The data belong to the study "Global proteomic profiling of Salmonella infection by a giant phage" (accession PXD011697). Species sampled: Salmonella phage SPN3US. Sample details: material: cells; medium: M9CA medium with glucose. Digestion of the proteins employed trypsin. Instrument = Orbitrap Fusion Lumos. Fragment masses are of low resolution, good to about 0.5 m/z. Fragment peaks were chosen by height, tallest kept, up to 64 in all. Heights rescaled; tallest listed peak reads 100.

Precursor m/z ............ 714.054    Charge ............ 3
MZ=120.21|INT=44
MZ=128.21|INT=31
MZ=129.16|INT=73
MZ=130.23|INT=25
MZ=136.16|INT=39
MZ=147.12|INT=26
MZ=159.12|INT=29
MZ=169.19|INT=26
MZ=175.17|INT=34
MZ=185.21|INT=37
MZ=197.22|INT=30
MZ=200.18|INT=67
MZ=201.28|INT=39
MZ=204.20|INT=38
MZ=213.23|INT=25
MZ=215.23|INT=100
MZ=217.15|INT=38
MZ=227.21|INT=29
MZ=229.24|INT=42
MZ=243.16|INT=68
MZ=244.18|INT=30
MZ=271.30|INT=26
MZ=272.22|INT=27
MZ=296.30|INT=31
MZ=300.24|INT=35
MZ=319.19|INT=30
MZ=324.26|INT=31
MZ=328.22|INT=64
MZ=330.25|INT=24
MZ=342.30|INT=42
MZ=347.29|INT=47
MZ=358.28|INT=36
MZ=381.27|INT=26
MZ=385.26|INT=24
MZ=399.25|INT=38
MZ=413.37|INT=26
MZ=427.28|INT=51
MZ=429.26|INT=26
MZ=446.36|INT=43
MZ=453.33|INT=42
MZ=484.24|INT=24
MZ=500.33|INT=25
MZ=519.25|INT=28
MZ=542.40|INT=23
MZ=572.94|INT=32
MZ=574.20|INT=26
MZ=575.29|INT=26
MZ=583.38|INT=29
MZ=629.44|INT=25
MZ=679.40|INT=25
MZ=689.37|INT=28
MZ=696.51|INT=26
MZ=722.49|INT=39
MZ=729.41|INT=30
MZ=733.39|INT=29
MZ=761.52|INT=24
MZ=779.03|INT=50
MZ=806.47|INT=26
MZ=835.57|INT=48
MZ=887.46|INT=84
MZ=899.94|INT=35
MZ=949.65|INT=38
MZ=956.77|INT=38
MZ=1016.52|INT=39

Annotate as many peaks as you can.
147.12: y1 +K
204.20: y2 +G
319.19: y3 +D
519.25: y5 +TV
1016.52: y10
572.94: y11(2+) +K
629.44: y12(2+) +L
722.49: y13(2+) +W
779.03: y14(2+) +L
835.57: y15(2+) +L
899.94: y16(2+) +E
949.65: y17(2+) +V
243.16: b2 +EL
342.30: b3 +V
129.16: y1-H2O
679.40: b6-H2O
215.23: a2
159.12: W immonium

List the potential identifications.
ELVELLWLKGDEPVTVDGK
Certainty: 99%

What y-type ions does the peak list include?
y1, y2, y3, y5, y10, y11, y12, y13, y14, y15, y16 and y17.